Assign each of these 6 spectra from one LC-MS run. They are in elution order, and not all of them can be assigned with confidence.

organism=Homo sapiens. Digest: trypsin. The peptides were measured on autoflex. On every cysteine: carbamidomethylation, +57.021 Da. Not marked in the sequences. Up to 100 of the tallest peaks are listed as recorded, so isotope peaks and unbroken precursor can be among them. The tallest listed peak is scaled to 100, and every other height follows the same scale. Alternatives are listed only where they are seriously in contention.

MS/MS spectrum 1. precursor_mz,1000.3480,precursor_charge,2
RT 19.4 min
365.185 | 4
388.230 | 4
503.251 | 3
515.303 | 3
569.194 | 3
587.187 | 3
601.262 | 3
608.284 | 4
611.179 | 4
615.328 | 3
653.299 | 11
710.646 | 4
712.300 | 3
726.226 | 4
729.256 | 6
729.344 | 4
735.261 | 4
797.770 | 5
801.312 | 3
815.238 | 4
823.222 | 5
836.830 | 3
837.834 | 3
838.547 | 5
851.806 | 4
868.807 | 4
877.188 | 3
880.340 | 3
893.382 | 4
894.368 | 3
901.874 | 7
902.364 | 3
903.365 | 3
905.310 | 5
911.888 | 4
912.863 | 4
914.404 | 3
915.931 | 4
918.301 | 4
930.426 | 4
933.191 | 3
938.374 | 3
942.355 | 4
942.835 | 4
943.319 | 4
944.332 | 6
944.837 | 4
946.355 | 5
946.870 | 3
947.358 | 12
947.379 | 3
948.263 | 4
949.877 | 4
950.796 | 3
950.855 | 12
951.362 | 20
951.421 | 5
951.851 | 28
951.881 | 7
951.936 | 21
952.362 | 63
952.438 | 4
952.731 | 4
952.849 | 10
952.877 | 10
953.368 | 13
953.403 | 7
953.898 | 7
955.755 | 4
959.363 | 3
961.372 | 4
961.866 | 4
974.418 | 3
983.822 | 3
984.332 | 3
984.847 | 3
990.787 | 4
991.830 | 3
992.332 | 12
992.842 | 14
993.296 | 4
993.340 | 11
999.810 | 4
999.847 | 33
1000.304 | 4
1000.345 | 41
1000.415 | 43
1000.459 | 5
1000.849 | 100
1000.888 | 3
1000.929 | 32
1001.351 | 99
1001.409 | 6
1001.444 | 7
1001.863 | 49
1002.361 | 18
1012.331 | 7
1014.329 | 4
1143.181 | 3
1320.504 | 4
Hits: unknown
Measured neutral mass: 1998.681 Da

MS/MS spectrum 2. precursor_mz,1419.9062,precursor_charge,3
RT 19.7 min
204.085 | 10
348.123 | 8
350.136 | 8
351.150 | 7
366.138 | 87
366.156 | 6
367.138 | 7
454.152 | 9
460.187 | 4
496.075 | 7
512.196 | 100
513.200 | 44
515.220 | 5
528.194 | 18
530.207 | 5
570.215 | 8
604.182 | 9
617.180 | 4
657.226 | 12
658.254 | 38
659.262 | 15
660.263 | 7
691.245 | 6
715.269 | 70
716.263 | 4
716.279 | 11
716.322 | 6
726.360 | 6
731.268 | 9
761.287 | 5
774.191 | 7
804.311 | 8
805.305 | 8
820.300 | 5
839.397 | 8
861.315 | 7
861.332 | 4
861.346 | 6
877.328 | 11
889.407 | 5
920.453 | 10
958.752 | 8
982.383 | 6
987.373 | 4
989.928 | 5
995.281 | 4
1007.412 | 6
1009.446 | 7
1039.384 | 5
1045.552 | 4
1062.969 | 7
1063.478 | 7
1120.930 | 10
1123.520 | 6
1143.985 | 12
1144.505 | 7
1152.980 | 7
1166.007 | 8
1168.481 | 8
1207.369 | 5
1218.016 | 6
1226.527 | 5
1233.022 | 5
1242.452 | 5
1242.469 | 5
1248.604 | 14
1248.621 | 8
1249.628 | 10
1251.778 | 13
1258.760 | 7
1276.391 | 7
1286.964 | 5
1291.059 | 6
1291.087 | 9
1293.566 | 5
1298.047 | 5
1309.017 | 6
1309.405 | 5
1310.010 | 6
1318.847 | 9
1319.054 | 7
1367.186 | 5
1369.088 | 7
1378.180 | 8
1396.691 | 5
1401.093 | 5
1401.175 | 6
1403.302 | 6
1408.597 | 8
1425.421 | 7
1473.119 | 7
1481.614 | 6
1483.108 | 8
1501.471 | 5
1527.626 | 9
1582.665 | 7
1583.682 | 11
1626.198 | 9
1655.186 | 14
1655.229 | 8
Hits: unidentified
Measured neutral mass: 4256.697 Da

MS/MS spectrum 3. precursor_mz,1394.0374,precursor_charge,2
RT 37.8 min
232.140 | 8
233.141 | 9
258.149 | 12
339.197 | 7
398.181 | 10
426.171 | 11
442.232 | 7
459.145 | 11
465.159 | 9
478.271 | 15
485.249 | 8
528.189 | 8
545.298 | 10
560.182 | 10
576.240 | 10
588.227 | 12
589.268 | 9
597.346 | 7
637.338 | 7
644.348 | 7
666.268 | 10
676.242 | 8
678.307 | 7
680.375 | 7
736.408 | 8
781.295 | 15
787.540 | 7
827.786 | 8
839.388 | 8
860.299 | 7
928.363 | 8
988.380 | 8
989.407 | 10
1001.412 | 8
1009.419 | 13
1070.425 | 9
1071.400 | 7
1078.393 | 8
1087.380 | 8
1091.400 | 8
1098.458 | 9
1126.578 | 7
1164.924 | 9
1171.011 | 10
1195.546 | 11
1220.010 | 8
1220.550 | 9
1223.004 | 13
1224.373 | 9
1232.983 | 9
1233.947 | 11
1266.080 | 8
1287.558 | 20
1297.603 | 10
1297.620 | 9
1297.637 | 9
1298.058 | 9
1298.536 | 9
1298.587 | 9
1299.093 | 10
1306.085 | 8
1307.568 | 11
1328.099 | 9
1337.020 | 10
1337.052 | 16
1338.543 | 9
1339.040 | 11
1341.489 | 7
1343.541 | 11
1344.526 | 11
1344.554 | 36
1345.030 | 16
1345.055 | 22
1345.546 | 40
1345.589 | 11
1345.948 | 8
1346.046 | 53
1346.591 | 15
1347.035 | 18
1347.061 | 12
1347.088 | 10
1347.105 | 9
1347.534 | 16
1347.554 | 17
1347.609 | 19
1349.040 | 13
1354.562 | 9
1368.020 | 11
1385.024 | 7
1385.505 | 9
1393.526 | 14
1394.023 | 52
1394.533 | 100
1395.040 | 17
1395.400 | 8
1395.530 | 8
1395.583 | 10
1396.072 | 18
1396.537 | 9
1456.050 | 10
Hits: unknown
Measured neutral mass: 2786.060 Da

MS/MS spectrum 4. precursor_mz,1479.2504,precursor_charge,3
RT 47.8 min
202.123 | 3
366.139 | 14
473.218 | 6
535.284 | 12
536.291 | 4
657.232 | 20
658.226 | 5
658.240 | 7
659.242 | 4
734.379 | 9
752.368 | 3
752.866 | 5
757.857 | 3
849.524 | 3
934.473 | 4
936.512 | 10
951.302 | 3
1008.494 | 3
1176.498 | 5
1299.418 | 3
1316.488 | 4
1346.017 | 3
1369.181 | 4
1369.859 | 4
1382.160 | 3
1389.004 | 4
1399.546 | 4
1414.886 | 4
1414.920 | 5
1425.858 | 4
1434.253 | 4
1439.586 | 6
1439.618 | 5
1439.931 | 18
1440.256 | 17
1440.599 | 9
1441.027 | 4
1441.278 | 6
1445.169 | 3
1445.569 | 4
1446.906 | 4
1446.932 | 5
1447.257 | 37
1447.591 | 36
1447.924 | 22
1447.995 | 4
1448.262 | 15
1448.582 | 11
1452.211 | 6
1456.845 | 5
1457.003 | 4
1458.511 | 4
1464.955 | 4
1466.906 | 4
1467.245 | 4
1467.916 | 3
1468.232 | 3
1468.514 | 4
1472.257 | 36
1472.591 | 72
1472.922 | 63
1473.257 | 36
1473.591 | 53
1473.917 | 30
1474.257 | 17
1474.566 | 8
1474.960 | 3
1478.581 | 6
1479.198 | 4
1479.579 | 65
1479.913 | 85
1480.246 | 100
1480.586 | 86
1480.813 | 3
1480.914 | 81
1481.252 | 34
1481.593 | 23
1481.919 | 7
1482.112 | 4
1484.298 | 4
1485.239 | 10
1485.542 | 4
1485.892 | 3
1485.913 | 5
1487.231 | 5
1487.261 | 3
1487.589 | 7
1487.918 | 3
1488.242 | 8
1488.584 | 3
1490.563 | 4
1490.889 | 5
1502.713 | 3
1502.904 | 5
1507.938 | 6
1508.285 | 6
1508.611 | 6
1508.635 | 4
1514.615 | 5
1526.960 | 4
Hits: unidentified
Measured neutral mass: 4434.729 Da

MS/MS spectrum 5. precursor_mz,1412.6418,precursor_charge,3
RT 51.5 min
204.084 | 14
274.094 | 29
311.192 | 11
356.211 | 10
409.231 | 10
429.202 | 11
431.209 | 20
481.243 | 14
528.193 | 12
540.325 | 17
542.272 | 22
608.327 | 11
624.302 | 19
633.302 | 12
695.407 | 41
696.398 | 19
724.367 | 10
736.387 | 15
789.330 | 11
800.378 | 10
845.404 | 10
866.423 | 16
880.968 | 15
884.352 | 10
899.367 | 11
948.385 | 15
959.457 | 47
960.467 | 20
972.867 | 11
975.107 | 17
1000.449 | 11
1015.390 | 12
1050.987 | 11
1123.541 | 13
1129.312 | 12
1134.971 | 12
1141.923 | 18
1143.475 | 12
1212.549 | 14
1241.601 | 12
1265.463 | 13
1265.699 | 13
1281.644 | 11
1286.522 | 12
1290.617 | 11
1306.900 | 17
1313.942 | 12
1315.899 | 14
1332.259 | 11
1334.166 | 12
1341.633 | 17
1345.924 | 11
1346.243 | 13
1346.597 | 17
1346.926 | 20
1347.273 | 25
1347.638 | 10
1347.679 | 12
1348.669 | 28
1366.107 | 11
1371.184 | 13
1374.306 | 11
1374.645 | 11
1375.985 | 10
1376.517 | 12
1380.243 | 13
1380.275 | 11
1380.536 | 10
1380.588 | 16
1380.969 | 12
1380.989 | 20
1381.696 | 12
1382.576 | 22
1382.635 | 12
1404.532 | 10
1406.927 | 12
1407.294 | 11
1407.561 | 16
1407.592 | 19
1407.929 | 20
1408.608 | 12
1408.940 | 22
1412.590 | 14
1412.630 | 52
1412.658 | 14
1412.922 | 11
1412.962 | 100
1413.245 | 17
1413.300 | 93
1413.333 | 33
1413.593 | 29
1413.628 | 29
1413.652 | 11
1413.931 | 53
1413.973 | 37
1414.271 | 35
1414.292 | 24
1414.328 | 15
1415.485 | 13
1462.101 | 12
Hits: no reliable match
Measured neutral mass: 4234.904 Da

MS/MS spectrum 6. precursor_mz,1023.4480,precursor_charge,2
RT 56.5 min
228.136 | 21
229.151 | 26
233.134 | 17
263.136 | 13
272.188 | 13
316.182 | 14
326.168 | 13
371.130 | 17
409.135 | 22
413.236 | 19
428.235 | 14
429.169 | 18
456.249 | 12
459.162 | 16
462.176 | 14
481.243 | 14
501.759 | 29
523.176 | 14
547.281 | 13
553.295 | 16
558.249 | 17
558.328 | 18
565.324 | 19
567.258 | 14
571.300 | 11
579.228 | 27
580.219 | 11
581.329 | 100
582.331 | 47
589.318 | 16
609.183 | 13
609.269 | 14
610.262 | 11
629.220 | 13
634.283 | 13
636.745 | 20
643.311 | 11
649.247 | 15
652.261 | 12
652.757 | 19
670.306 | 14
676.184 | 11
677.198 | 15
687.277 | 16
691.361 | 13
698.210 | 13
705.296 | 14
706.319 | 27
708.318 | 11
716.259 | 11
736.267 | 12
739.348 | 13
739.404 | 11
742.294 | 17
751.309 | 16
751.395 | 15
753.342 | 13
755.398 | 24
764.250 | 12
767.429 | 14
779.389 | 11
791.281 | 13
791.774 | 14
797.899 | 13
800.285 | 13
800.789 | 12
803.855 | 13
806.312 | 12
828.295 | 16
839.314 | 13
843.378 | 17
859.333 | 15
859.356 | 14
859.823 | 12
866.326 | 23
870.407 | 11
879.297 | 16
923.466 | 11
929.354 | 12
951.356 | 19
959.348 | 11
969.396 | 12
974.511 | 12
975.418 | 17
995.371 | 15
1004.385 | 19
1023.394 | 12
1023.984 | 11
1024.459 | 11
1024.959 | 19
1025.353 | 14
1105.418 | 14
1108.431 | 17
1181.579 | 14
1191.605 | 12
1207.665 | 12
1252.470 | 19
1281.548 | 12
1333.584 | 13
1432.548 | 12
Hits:
* SSSSGDQSSDSLNS[Phospho]PTLLAL - 0.35
Measured neutral mass: 2044.881 Da
Labelled peaks: b7 649.25 | b8 736.27 | b11 1025.35 | b13 1252.47